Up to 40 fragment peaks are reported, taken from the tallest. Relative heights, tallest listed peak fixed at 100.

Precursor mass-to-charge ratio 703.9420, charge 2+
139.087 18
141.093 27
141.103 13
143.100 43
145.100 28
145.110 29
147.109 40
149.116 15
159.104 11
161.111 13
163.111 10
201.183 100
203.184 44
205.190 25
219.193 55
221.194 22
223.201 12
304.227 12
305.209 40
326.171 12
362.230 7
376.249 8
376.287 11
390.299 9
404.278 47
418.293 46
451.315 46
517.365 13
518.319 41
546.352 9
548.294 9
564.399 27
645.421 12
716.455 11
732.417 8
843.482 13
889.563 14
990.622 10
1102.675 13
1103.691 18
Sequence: [iTRAQ8plex]-VNPLDLK[iTRAQ8plex]
Match probability: 95%
Formula: C50[13C]14H111N15[15N]2O17 | Calculated mass: 1405.8754 Da | Error: -4.2 ppm | Explained intensity: 27% | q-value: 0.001 | Stretches of unproven order: P3-D5
Ion assignments: 305.209 -> whole tag, 326.171 -> int. PLD, 376.287 -> a1, 404.278 -> b1, 451.315 -> y1, 518.319 -> b2, 564.399 -> y2, 843.482 -> b5, 889.563 -> y5

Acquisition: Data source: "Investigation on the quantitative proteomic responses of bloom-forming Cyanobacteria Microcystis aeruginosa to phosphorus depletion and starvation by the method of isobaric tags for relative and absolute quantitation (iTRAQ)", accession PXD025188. Sample organism: Microcystis aeruginosa. Sample details: strain: FACHB-905; material: cells; medium: BG-11 with varied phosphorus; time: 7 days; mixed conditions: phosphorus 5.4 mg/L (2 replicates), 0.054 mg/L (3 replicates), 0 mg/L (3 replicates); fraction: SCX fraction 7. The peptides result from digestion with trypsin. Mass spectrometer Q Exactive HF, fragmentation HCD.